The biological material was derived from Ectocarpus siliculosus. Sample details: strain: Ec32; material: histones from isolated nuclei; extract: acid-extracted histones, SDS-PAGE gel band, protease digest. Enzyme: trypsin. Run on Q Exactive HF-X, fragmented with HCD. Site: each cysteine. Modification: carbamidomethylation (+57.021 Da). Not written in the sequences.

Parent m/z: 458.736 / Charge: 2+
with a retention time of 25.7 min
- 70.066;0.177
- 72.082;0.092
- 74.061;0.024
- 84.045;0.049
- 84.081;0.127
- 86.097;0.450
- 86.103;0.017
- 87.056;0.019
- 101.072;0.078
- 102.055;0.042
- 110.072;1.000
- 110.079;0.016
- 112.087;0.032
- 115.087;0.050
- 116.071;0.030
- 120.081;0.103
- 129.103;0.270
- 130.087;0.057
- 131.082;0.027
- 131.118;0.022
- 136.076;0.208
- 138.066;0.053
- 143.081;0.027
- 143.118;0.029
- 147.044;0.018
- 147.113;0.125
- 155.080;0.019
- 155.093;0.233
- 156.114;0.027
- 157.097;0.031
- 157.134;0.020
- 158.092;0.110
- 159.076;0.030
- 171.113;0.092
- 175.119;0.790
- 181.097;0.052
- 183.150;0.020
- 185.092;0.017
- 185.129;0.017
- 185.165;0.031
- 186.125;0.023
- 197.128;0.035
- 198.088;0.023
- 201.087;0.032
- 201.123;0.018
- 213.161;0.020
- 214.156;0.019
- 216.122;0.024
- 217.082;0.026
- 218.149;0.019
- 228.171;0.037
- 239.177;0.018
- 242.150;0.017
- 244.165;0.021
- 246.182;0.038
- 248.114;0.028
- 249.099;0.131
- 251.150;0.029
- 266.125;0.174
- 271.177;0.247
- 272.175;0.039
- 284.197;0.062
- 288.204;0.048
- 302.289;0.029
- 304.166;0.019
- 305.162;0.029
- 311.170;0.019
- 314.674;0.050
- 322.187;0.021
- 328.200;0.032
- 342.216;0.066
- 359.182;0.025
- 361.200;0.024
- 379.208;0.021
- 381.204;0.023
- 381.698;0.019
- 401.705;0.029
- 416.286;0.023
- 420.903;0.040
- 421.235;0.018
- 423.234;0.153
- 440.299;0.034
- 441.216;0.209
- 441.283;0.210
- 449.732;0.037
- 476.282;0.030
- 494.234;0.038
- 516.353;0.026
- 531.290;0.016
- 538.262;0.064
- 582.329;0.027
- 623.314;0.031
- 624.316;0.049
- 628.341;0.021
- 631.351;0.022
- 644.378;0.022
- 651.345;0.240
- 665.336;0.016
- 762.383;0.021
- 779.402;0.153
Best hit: HQLDTFR
Confidence: 0.99
PTMs: none
Molecular formula: C40H61N13O12
Calculated mass: 915.4563 Da
Bonds covered: 6 of 6
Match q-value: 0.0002
Neutral mass: 915.457 Da
Interpreted peaks:
- 74.061: Imm-T
- 84.045: Imm-Q-NH3
- 86.097: Imm-L/I
- 101.072: Imm-Q
- 110.072: Imm-H
- 112.087: Imm-R-NH3
- 120.081: Imm-F
- 158.092: y1-NH3
- 175.119: y1
- 214.156: QL-CO internal
- 217.082: DT internal
- 242.150: QL internal
- 248.114: b2-H2O
- 249.099: b2-NH3
- 266.125: b2
- 305.162: y2-NH3
- 322.187: y2
- 361.200: b3-H2O
- 379.208: b3
- 381.204: y6-H2O^2
- 423.234: y3
- 449.732: parent-H2O^2
- 494.234: b4
- 538.262: y4
- 651.345: y5
- 762.383: y6-NH3
- 779.402: y6